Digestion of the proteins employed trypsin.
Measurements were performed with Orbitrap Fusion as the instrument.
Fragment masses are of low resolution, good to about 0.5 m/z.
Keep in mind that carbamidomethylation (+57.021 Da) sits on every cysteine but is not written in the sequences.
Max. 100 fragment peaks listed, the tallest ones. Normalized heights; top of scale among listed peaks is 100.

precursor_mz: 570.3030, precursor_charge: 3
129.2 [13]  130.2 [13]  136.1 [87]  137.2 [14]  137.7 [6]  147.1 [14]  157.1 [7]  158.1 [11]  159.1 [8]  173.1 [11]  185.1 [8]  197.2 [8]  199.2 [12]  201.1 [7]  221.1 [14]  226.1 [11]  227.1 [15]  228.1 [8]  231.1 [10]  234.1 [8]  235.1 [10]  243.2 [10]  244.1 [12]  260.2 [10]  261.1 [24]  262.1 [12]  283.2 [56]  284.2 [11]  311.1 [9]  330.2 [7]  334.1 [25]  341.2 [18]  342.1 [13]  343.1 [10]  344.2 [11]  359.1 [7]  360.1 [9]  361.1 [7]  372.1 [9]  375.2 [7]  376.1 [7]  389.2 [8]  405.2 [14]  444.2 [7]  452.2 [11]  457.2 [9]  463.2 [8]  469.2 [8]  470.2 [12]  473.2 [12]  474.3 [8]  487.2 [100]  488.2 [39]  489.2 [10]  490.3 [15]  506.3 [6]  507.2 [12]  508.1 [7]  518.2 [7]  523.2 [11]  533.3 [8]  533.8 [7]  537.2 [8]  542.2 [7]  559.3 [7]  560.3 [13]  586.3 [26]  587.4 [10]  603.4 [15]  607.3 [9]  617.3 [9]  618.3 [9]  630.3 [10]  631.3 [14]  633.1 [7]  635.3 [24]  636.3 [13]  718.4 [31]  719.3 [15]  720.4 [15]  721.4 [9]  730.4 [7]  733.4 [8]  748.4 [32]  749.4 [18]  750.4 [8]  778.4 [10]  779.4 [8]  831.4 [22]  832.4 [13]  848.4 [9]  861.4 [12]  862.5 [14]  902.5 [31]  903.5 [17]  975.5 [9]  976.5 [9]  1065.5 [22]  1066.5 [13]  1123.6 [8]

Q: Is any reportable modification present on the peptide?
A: No reportable modification.

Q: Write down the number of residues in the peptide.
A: 14 residues long.

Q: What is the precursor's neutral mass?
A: 1707.887 Da [(m/z − 1.00728) × 3].

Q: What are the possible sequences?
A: YFYGLYAIDLTNKK
ID confidence: secure

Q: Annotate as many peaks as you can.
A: 136.1: Y immonium, 147.1: y1, 283.2: a2, 311.1: b2, 389.2: y3, 452.2: y8^2+, 487.2: b8-18^2+, 490.3: y4, 533.3: y9^2+, 586.3: y5-17, 587.4: y5-17 13C, 603.4: y5, 718.4: y6, 719.3: y6 13C, 831.4: y7, 832.4: y7 13C, 902.5: y8, 903.5: y8 13C, 1065.5: y9, 1066.5: y9 13C

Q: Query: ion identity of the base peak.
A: Ion: b8-18^2+. m/z: 487.2. Corresponds to the first 8 residues (YFYGLYAI), charge 2+ after loss of water.

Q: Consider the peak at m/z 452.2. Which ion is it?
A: Assignment for m/z 452.2: y8^2+, i.e. the last 8 residues (AIDLTNKK), charge 2+.

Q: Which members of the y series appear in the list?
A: y1, y3, y4, y5, y6, y7, y8 and y9.

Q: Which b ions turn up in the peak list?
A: b2.